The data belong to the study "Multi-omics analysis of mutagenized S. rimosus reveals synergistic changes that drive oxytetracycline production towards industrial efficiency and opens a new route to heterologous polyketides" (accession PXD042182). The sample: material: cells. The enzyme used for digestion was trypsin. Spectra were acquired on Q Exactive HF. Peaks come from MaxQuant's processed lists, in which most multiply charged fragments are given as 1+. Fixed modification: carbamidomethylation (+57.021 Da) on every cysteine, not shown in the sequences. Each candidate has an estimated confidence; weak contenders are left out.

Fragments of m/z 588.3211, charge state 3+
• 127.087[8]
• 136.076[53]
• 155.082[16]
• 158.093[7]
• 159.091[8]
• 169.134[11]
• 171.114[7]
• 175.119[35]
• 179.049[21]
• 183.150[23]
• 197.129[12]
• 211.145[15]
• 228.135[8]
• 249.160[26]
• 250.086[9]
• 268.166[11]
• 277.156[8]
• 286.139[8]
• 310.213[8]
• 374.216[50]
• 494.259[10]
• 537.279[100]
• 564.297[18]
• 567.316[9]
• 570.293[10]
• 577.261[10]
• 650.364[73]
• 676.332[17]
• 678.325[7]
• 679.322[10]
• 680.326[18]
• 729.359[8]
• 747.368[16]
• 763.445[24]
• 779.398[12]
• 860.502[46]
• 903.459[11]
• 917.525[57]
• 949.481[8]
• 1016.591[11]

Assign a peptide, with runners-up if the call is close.
YLGDGAVAVGPLLYGAAR (0.99)

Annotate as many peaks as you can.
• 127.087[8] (int GP-28)
• 136.076[53] (immonium Y)
• 155.082[16] (int GP)
• 158.093[7] (y1-17)
• 159.091[8] (?)
• 169.134[11] (?)
• 171.114[7] (int LG)
• 175.119[35] (y1)
• 179.049[21] (?)
• 183.150[23] (int PL-28)
• 197.129[12] (?)
• 211.145[15] (int PL)
• 228.135[8] (int GAV)
• 249.160[26] (a2)
• 250.086[9] (?)
• 268.166[11] (int GPL)
• 277.156[8] (b2)
• 286.139[8] (int LGD)
• 310.213[8] (?)
• 374.216[50] (y4)
• 494.259[10] (?)
• 537.279[100] (y5)
• 564.297[18] (?)
• 567.316[9] (?)
• 570.293[10] (?)
• 577.261[10] (b6)
• 650.364[73] (y6)
• 676.332[17] (b7)
• 678.325[7] (?)
• 679.322[10] (?)
• 680.326[18] (?)
• 729.359[8] (b8-18)
• 747.368[16] (b8)
• 763.445[24] (y7)
• 779.398[12] (?)
• 860.502[46] (y8)
• 903.459[11] (b10)
• 917.525[57] (y9)
• 949.481[8] (?)
• 1016.591[11] (y10)

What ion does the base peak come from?
Ion y5 is the peak at m/z 537.279: the last 5 residues (YGAAR), charge 1+.

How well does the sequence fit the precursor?
Compared with the calculated m/z (588.3211), the error amounts to +0.1 ppm.

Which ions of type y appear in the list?
y1, y4, y5, y6, y7, y8, y9 and y10.

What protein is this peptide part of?
Enoyl-[acyl-carrier-protein] reductase (NADPH) FabL (fabL1, A0ABY3YTR7), residues 114 to 131.